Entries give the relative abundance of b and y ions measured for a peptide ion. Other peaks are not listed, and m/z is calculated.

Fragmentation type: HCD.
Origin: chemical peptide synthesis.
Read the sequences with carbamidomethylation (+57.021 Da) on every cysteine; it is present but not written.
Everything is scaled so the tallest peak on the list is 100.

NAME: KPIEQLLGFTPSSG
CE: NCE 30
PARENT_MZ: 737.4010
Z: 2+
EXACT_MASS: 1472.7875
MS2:
1311.731   1 (b(12))
1127.646   43 (b(10))
1026.598   17 (b(9))
879.530   7 (b(8))
822.508   14 (b(7))
765.378   1 (y(8))
709.424   6 (b(6))
656.369   1 (b(12)^2)
652.294   1 (y(7))
612.853   2 (b(11)^2)
596.340   3 (b(5))
595.272   1 (y(6))
564.327   5 (b(10)^2)
513.803   1 (b(9)^2)
448.204   16 (y(5))
440.269   1 (b(8)^2)
347.156   100 (y(4))
339.239   4 (b(3))
250.103   8 (y(3))
226.155   2 (b(2))
163.071   7 (y(2))
$$$$

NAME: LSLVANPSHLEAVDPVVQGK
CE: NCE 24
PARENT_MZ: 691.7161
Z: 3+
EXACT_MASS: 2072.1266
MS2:
1154.642   3 (y(11))
1041.557   6 (y(10))
980.529   23 (y(19)^2)
937.013   35 (y(18)^2)
912.515   9 (y(9))
880.471   55 (y(17)^2)
871.478   4 (b(17)^2)
841.478   4 (y(8))
830.936   100 (y(16)^2)
821.944   4 (b(16)^2)
795.418   23 (y(15)^2)
742.409   12 (y(7))
738.396   29 (y(14)^2)
723.883   3 (b(14)^2)
689.870   3 (y(13)^2)
627.382   23 (y(6))
598.356   4 (b(6))
581.317   6 (b(11)^2)
484.313   3 (b(5))
413.276   10 (b(4))
371.708   2 (y(7)^2)
332.193   13 (y(3))
314.207   14 (b(3))
204.134   4 (y(2))
201.123   21 (b(2))
147.113   4 (y(1))
$$$$

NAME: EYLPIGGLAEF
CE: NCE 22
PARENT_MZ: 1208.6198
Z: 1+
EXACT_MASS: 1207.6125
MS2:
1043.541   34 (b(10))
916.514   17 (y(9))
914.498   30 (b(9))
843.461   29 (b(8))
803.430   100 (y(8))
730.377   9 (b(7))
706.377   1 (y(7))
673.356   7 (b(6))
616.334   7 (b(5))
593.293   11 (y(6))
536.271   1 (y(5))
503.250   3 (b(4))
479.250   1 (y(4))
406.197   3 (b(3))
366.166   1 (y(3))
295.129   1 (y(2))
293.113   1 (b(2))
$$$$

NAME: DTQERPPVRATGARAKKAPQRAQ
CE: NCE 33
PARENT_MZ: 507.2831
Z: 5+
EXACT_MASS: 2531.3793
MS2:
670.363   10 (y(6))
645.361   44 (b(18)^3)
635.041   17 (y(18)^3)
621.682   47 (b(17)^3)
599.326   61 (y(5))
502.273   53 (y(4))
374.215   9 (y(3))
300.167   100 (y(5)^2)
217.082   16 (b(2))
147.076   38 (y(1))
$$$$

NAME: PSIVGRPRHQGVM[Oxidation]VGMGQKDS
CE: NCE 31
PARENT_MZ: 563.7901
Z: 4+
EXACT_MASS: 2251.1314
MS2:
888.461   3 (b(17)^2)
859.951   5 (b(16)^2)
821.382   9 (y(8))
794.430   36 (b(15)^2)
765.920   6 (b(14)^2)
722.314   29 (y(7))
719.034   32 (y(20)^3)
716.385   49 (b(13)^2)
716.370   49 (b(20)^3)
690.023   13 (y(19)^3)
665.292   23 (y(6))
652.328   5 (y(18)^3)
642.868   26 (b(12)^2)
635.330   3 (b(18)^3)
593.334   7 (b(11)^2)
564.823   33 (b(10)^2)
534.252   36 (y(5))
534.247   36 (y(10)^2)
529.956   34 (b(15)^3)
510.949   10 (b(14)^3)
477.926   100 (b(13)^3)
477.230   5 (y(4))
432.264   3 (b(8)^2)
428.914   18 (b(12)^3)
411.195   3 (y(8)^2)
395.892   5 (b(11)^3)
349.172   18 (y(3))
333.150   4 (y(6)^2)
298.176   2 (b(3))
221.077   6 (y(2))
185.092   14 (b(2))
106.050   12 (y(1))
$$$$

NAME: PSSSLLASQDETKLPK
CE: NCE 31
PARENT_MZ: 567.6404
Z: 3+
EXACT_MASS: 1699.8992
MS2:
1229.674   9 (y(11))
1216.569   3 (b(12))
1116.589   28 (y(10))
1115.521   3 (b(11))
1045.552   32 (y(9))
958.520   16 (y(8))
830.462   48 (y(7))
802.430   98 (y(15)^2)
758.914   52 (y(14)^2)
743.393   4 (b(8))
729.378   9 (b(14)^2)
715.435   30 (y(6))
671.882   14 (y(12)^2)
656.361   24 (b(7))
615.340   31 (y(11)^2)
586.392   14 (y(5))
585.324   54 (b(6))
558.798   34 (y(10)^2)
523.280   47 (y(9)^2)
485.345   6 (y(4))
479.764   11 (y(8)^2)
472.240   49 (b(5))
415.735   9 (y(7)^2)
359.156   13 (b(4))
357.250   20 (y(3))
293.700   3 (y(5)^2)
272.124   10 (b(3))
244.166   100 (y(2))
185.092   32 (b(2))
147.113   22 (y(1))
$$$$

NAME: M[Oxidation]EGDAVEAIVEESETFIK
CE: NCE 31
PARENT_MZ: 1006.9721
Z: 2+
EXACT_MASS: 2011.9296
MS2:
1736.859   8 (y(16))
1564.810   16 (y(14))
1493.773   30 (y(13))
1394.705   100 (y(12))
1265.662   51 (y(11))
1194.625   44 (y(10))
1081.541   83 (y(9))
982.473   45 (y(8))
932.403   7 (b(9))
853.430   25 (y(7))
819.319   11 (b(8))
748.282   8 (b(7))
724.388   28 (y(6))
619.239   28 (b(6))
520.171   49 (b(5))
508.313   18 (y(4))
449.134   50 (b(4))
407.265   16 (y(3))
334.107   15 (b(3))
277.085   40 (b(2))
260.197   14 (y(2))
147.113   13 (y(1))
$$$$

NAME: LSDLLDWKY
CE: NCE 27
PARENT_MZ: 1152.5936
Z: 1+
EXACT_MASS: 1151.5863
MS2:
1039.510   8 (y(8))
971.520   25 (b(8))
952.477   11 (y(7))
843.425   79 (b(7))
837.451   31 (y(6))
724.366   23 (y(5))
657.345   100 (b(6))
611.282   55 (y(4))
542.318   30 (b(5))
496.255   93 (y(3))
429.234   66 (b(4))
316.150   51 (b(3))
310.176   36 (y(2))
201.123   4 (b(2))
$$$$

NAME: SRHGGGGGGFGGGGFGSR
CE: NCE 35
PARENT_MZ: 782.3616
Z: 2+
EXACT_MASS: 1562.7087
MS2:
1389.604   6 (b(17))
1320.583   59 (y(16))
1302.572   11 (b(16))
1245.551   6 (b(15))
1183.524   100 (y(15))
1126.502   35 (y(14))
1098.482   20 (b(14))
1069.481   18 (y(13))
1041.461   8 (b(13))
1012.460   15 (y(12))
984.439   9 (b(12))
955.438   12 (y(11))
927.418   8 (b(11))
898.417   11 (y(10))
870.397   9 (b(10))
841.395   5 (y(9))
738.846   8 (y(17)^2)
723.328   9 (b(9))
695.306   10 (b(17)^2)
694.327   17 (y(8))
666.307   8 (b(8))
660.795   99 (y(16)^2)
651.790   25 (b(16)^2)
637.305   9 (y(7))
623.279   7 (b(15)^2)
609.285   21 (b(7))
592.266   6 (y(15)^2)
580.284   6 (y(6))
552.264   4 (b(6))
549.745   28 (b(14)^2)
535.244   6 (y(13)^2)
523.262   6 (y(5))
521.234   17 (b(13)^2)
495.242   6 (b(5))
492.723   10 (b(12)^2)
478.223   5 (y(11)^2)
466.241   6 (y(4))
464.213   7 (b(11)^2)
438.221   5 (b(4))
435.702   4 (b(10)^2)
421.201   12 (y(9)^2)
381.199   13 (b(3))
262.151   6 (y(2))
244.140   55 (b(2))
175.119   44 (y(1))
$$$$

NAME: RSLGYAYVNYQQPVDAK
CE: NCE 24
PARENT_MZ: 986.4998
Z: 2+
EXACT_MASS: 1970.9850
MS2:
1825.887   7 (b(16))
1754.850   63 (b(15))
1639.823   20 (b(14))
1443.702   93 (b(12))
1324.653   5 (y(11))
1315.643   28 (b(11))
1187.584   17 (b(10))
1161.590   6 (y(10))
1062.521   17 (y(9))
1024.521   20 (b(9))
948.479   10 (y(8))
913.447   15 (b(16)^2)
910.478   23 (b(8))
877.928   26 (b(15)^2)
820.415   5 (b(14)^2)
811.410   10 (b(7))
785.415   8 (y(7))
770.881   4 (b(13)^2)
722.354   15 (b(12)^2)
658.325   3 (b(11)^2)
657.357   12 (y(6))
648.346   10 (b(6))
577.309   5 (b(5))
529.298   100 (y(5))
333.177   20 (y(3))
244.140   3 (b(2))
218.150   69 (y(2))
147.113   7 (y(1))
$$$$

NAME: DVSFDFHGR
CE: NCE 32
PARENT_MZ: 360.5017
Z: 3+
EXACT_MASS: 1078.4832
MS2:
778.363   8 (y(6))
631.295   100 (y(5))
516.268   72 (y(4))
389.685   9 (y(6)^2)
369.199   53 (y(3))
316.151   16 (y(5)^2)
258.638   15 (y(4)^2)
232.140   38 (y(2))
215.103   7 (b(2))
185.103   30 (y(3)^2)
175.119   48 (y(1))
$$$$